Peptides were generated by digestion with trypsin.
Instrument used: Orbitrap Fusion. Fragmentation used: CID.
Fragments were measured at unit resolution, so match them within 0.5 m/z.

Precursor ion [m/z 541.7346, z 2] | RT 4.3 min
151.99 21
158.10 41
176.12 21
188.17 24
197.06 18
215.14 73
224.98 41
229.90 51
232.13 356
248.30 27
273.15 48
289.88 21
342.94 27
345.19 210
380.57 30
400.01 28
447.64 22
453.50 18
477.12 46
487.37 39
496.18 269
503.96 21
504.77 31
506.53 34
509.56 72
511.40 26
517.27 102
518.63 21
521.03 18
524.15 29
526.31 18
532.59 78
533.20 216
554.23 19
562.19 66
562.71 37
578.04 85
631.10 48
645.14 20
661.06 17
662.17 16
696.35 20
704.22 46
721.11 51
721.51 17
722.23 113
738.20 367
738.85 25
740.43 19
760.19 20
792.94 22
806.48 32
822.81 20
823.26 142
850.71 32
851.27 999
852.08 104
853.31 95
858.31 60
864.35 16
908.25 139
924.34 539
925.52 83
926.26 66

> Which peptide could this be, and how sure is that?
(tmt)-DC(cam)GC(cam)EGR
Assignment confidence: 99%

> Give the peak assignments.
b5: 851.27
y6: 738.20
y2: 232.13
b1: 345.19
a5: 823.26
b6: 908.25
b4: 722.23
b5 isotope: 852.08
y5: 578.04
y2-NH3: 215.14
b3: 562.19
y6-NH3: 721.11
b4-H2O: 704.22
a2: 477.12
y1-NH3: 158.10

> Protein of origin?
D-tagatose-1,6-bisphosphate aldolase subunit GatY (gatY, Q8X4R2), residues 277 to 283.

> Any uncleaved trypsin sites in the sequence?
Missed sites: 0.

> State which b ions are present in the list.
b1, b3, b4, b5 and b6.